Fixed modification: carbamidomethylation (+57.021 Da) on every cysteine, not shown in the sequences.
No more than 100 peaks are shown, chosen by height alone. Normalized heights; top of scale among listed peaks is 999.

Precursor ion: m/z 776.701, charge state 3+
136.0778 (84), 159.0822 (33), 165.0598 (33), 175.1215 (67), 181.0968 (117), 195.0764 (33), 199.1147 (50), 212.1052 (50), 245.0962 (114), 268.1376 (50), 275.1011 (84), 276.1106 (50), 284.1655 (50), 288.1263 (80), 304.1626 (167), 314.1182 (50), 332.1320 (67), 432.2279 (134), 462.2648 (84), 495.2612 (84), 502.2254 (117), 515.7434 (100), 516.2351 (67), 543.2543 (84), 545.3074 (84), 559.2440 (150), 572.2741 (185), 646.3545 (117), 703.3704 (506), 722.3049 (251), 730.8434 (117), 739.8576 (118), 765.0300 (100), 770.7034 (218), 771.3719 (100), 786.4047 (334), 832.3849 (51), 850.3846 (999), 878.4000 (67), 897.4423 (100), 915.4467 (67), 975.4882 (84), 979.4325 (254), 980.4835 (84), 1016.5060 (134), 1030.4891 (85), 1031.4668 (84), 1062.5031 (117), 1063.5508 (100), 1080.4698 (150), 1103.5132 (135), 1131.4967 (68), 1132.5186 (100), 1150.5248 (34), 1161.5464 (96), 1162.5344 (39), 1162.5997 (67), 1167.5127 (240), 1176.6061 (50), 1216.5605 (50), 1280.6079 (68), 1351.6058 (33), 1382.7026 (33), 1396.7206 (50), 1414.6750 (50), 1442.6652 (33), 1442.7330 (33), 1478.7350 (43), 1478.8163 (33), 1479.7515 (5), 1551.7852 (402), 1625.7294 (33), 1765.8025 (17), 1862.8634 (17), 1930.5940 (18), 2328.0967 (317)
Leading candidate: M[Oxidation]PSAVGYQPTLSTEM[Oxidation]GTLQER [confident]
Chemical formula: C97H158N26O36S2
Monoisotopic mass: 2327.0773 Da
Cleavages seen: 15 of 20
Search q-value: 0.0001
Order taken from the database: M1-P2, A4-V5, P9-T10, S12-T13, E14-M15
Fragment annotation: 136.0778 is Imm-Y, 175.1215 is y1+, 181.0968 is b2-CH4SO+, 245.0962 is b2+, 304.1626 is y2+, 314.1182 is b3-H2O+, 332.1320 is b3+, 432.2279 is y3+, 495.2612 is b6-CH4SO+, 502.2254 is b5+, 545.3074 is y4+, 559.2440 is b6+, 646.3545 is y5+, 703.3704 is y6+, 722.3049 is b7+, 730.8434 is y13-H2O++, 739.8576 is y13++, 770.7034 is prec-H2O+++, 832.3849 is y7-H2O+, 850.3846 is b8+, 979.4325 is y8+, 1016.5060 is y9-CH4SO+, 1030.4891 is b10-H2O+, 1031.4668 is b10-NH3+, 1062.5031 is y9-H2O+, 1150.5248 is y10-NH3+, 1161.5464 is b11+, 1167.5127 is y10+, 1280.6079 is y11+, 1478.7350 is y13+, 1625.7294 is b15+, 1765.8025 is b17-H2O+, 2328.0967 is prec+

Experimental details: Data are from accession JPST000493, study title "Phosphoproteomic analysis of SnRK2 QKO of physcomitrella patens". Experimental condition: organism: Physcomitrella patens. The proteins were cleaved with trypsin. Data were collected on TripleTOF 5600.